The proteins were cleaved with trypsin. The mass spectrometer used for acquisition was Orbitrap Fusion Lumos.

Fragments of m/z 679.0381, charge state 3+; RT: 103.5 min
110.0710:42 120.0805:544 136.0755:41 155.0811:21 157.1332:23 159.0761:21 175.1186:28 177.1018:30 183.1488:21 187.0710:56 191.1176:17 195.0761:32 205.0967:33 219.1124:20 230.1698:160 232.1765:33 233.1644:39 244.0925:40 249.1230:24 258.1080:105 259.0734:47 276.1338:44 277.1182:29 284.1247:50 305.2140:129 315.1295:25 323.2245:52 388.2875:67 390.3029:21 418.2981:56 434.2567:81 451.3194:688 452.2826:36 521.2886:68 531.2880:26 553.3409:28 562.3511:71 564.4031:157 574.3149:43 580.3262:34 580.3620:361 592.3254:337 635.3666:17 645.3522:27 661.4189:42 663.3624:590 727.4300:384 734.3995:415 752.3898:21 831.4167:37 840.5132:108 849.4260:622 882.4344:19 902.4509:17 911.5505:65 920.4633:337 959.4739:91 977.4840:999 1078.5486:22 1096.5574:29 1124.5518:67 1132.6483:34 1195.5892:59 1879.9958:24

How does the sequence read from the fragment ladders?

Given a precursor m/z of 679.0381 and a charge of 3+, the neutral mass equals 2034.092 Da.

Take water plus a proton (19.018) as the start and read the y series from the C-terminus:
y1 451.3194: +432.3016 = K(+304.21)
y2 580.3620: +129.0426 = E
y3 727.4300: +147.0680 = F
y4 840.5132: +113.0832 = L/I
y5 911.5505: +71.0373 = A
MH+ minus the last y ion: 1123.55 = an unassigned stretch

b ladder (N-terminus first), start = proton (1.007):
b1 434.2567: +433.2494 = E with the terminal +304.21
b2 521.2886: +87.0319 = S
b3 592.3254: +71.0368 = A
b4 663.3624: +71.0370 = A
b5 734.3995: +71.0371 = A
b6 849.4260: +115.0265 = D
b7 920.4633: +71.0373 = A
b8 977.4840: +57.0207 = G
b9 1124.5518: +147.0678 = F
b10 1195.5892: +71.0374 = A

The sequence assigned to this spectrum is (tmtpro)-ESAAADAGFALFEK(tmtpro), and its computed mass is 2034.092 Da. The steps do not tell L from I, so the letters chosen there are not shown by the ladders.

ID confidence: 0.99
Peak assignments:
  451.32 y1
  580.36 y2
  727.43 y3
  840.51 y4
  911.55 y5
  434.26 b1
  521.29 b2
  592.33 b3
  663.36 b4
  734.40 b5
  849.43 b6
  920.46 b7
  977.48 b8
  1124.55 b9
  1195.59 b10
  562.35 y2-H2O
  574.31 b3-H2O
  645.35 b4-H2O
  831.42 b6-H2O
  902.45 b7-H2O
  959.47 b8-H2O
  635.37 a4
  1096.56 a9
  159.08 internal SA
  177.10 internal GF-CO
  187.07 internal AD
  191.12 internal FA-CO
  205.10 internal GF
  219.11 internal FA
  244.09 internal DAG
  249.12 internal FE-CO
  258.11 internal AAD
  276.13 internal AGF
  277.12 internal FE
  315.13 internal ADAG
  120.08 F immonium
  305.21 whole tag